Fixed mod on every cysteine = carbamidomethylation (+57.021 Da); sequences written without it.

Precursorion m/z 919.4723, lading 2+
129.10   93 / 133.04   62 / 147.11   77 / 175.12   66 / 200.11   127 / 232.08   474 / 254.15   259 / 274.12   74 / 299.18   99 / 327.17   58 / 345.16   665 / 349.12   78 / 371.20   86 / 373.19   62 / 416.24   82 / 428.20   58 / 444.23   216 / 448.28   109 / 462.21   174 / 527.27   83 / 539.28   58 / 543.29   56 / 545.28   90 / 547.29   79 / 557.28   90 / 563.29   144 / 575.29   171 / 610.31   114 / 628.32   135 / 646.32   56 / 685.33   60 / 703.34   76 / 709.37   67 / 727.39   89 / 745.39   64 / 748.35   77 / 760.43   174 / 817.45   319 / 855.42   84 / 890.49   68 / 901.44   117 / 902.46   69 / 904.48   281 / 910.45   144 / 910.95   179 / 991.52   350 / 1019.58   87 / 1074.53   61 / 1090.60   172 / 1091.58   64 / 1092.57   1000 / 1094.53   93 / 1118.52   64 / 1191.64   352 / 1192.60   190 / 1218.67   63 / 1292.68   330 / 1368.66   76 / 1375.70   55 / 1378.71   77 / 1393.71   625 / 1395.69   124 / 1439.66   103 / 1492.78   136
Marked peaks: 175.12 y1 | 1090.60 y9 | 1218.67 y10 | 1378.71 y11 | 855.42 y14++ | 748.35 b6 | 371.20 y3-NH3 | 745.39 y12-H2O++ | 910.45 p-H2O++ | 910.95 p-NH3++ | 133.04 immonium C(cam)
Possible identities:
1. KSDECKAEIELFVNR (90%)
Modified residues: only the fixed ones; Calculated mass: 1836.9040 Da; Precursor mass error: +14.2 ppm; Cleavages seen: 5 of 14; Organism: Homo sapiens; Neutral mass: 1836.930 Da
Probable second peptide in the scan: ACLVTTVTSSGPSQSTIK (2+), giving 147.11 y1 | 232.08 b2 | 345.16 b3 | 444.23 b4 | 448.28 y4 | 646.32 b6 | 760.43 y7 | 904.48 y9 | 991.52 y10 | 1092.57 y11 | 1191.64 y12 | 1292.68 y13

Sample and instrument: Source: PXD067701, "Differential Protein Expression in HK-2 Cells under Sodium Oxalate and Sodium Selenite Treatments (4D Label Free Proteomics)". The sample comes from Homo sapiens. Proteins were digested with trypsin. Instrument: Q Exactive (fragmentation by HCD).